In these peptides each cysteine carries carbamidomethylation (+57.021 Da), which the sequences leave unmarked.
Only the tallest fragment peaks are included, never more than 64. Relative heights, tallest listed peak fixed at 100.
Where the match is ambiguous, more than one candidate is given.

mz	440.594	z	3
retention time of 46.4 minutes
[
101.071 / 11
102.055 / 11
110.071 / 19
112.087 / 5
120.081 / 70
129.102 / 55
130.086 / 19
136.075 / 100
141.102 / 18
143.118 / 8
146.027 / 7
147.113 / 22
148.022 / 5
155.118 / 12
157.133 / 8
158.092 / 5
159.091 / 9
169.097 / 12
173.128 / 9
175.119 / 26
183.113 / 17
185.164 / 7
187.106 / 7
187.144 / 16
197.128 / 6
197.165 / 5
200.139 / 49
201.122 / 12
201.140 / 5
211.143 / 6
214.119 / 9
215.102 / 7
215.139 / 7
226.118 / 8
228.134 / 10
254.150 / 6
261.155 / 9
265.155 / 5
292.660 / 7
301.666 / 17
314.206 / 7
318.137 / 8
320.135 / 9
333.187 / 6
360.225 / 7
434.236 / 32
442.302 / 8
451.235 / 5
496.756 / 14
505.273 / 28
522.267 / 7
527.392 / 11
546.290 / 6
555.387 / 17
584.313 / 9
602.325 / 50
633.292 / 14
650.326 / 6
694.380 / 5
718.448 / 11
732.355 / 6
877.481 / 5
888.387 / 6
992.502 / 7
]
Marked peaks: 175.12 [y1 +R] | 333.19 [y3 +TG] | 434.24 [y4 +T] | 505.27 [y5 +A] | 602.33 [y6 +P] | 301.67 [y6(2+)] | 442.30 [b4] | 555.39 [b5 +L] | 718.45 [b6 +Y] | 158.09 [y1-NH3] | 584.31 [y6-H2O] | 292.66 [y6-H2O(2+)] | 527.39 [a5] | 314.21 [LSI internal] | 112.09 [imm(R-NH3)] | 136.08 [imm(Y)]
Proposed sequence: KLSILYPATTGR (confidence 99%)
Modified residues: none; Molecular formula: C60H102N16O17; Calculated mass: 1318.7609 Da; Matched intensity: 36%; Cleavages seen: 7 of 11; Source protein: Peroxiredoxin-6 (PRDX6, P30041); Species: Homo sapiens; Order not shown by the fragments: K1-I4, T10-G11

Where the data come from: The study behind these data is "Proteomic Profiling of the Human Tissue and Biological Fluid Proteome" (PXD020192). The sample was sourced from Homo sapiens. The sample: material: medulla oblongata; clinical group: normal. Protease used: trypsin. Fragmentation by HCD; spectra measured on Q Exactive HF.